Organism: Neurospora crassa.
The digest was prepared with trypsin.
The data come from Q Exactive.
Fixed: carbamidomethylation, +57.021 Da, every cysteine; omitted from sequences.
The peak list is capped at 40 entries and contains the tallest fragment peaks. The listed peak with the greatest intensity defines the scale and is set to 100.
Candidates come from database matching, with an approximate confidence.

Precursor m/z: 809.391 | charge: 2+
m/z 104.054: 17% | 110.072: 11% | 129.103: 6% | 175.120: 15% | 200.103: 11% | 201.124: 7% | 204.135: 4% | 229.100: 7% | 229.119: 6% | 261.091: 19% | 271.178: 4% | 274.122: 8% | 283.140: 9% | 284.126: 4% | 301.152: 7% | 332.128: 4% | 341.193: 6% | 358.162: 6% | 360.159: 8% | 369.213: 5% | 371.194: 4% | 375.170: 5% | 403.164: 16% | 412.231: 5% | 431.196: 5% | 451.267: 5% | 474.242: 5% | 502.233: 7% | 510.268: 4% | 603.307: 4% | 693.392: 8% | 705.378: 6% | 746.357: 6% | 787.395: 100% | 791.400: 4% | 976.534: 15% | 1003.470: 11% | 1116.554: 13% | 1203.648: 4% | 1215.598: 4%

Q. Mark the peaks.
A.
104.054  immonium M
175.120  y1
201.124  int(EV-CO)
229.119  int(EV)
261.091  int(ME)
274.122  b3
332.128  int(AME)
360.159  int(MEV)
375.170  a4
403.164  b4
431.196  int(AMEV)
502.233  b5
603.307  y5
787.395  y7
1003.470  y9
1116.554  y10

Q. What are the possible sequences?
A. AAMEVITDPSPETTR [99%]

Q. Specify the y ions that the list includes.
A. y1, y5, y7, y9 and y10.

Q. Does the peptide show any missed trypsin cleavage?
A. Zero.

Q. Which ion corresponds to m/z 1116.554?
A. The identity of the m/z 1116.554 peak is y10: the last 10 residues (ITDPSPETTR), charge 1+.

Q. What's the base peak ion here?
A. At m/z 787.395: y7, corresponding to the last 7 residues (PSPETTR), charge 1+.